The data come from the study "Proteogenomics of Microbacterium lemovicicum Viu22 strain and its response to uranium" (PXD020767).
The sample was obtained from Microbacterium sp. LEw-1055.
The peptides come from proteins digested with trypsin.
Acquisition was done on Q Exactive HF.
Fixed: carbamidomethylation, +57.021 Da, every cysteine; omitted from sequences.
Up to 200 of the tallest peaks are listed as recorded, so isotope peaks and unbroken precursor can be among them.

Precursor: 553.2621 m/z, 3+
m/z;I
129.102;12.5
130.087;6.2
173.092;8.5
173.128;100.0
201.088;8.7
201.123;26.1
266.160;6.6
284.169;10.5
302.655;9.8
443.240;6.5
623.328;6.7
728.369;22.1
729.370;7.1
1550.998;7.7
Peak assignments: 284.169 [y2] | 728.369 [y6] | 201.123 [b2] | 129.102 [y1-H2O] | 130.087 [y1-NH3] | 266.160 [y2-H2O] | 173.128 [a2] | 173.092 [AE-CO internal] | 201.088 [AE internal] | 729.370 [y6+i]
ID: SLAEDADLDPEFAHK (confidence 0.60)